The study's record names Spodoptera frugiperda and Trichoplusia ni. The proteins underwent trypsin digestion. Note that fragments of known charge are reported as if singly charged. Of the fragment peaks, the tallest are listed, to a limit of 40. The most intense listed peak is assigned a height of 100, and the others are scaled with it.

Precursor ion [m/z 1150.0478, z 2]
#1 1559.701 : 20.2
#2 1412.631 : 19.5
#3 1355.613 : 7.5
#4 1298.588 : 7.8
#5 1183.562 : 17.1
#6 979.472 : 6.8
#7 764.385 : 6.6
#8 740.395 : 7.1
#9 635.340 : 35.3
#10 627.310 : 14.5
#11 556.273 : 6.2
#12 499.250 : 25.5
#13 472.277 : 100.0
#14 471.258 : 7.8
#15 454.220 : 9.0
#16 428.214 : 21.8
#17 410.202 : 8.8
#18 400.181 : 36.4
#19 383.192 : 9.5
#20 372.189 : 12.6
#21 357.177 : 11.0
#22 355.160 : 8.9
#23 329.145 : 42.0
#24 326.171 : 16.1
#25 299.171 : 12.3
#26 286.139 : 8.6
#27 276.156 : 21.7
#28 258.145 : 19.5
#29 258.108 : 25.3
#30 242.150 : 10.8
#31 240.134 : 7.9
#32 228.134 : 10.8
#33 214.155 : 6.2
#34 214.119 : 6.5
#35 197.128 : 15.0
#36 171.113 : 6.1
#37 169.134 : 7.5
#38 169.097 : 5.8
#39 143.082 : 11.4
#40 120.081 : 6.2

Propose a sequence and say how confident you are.
AAADAVQIFGGN(deam)GFNTEYPVEK [confident, 99%]

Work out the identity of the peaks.
120.08 -> imm F, 143.08 -> b2, 169.13 -> PV-CO internal, 171.11 -> AV internal, 197.13 -> PV internal, 214.12 -> b3, 214.16 -> QI-CO internal, 228.13 -> VQ internal, 242.15 -> QI internal, 258.11 -> AAD internal, 258.15 -> y2-H2O, 276.16 -> y2, 286.14 -> DAV internal, 299.17 -> AVQ internal, 326.17 -> PVE internal, 329.15 -> b4, 357.18 -> ADAV internal, 372.19 -> a5, 400.18 -> b5, 471.26 -> a6, 472.28 -> y4, 499.25 -> b6, 627.31 -> b7, 635.34 -> y5, 740.40 -> b8, 764.39 -> y6, 979.47 -> y8, 1183.56 -> y10, 1298.59 -> y11, 1355.61 -> y12, 1412.63 -> y13, 1559.70 -> y14

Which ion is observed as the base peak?
At m/z 472.277 the ion is y4, which denotes the last 4 residues (PVEK), charge 1+.

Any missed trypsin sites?
Missed cleavages: none.

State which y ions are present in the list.
y2, y4, y5, y6, y8, y10, y11, y12, y13 and y14.